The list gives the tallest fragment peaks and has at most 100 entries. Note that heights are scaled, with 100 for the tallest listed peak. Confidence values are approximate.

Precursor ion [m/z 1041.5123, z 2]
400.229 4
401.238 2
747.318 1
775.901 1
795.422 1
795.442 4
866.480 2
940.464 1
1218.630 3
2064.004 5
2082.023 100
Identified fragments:
m/z 400.229: y(3)
m/z 795.442: y(7)
m/z 866.480: y(8)
m/z 1218.630: y(12)
m/z 940.464: y(18)²⁺
m/z 747.318: b(7)-H2O
m/z 2082.023: precursor
Possible sequences:
1. TTC[Carbamidomethyl]VATMVSAGHAPNALPQR | 90%
Mass error: -2.2 ppm
Cleavages seen: 5 of 19
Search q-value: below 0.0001
Protein's organism: Caulobacter vibrioides
Neutral mass: 2081.010 Da

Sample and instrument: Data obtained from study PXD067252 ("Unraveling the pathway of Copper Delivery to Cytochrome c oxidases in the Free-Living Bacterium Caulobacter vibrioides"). Species: Caulobacter vibrioides NA1000. The study examines how Caulobacter vibrioides delivers copper to its aa3-type and cbb3-type cytochrome c oxidases, including the roles of the FixI ATPase, the PccA chaperone, CtaG and the outer membrane receptor TccA. Label-free proteomics compared whole-cell proteomes of wild type and Cu-trafficking or oxidase mutants, and of cells grown aerobically or microaerobically in PYE medium. Sample details: strain: NA1000; material: whole cells. Proteolysis: trypsin. Instrument = timsTOF Pro.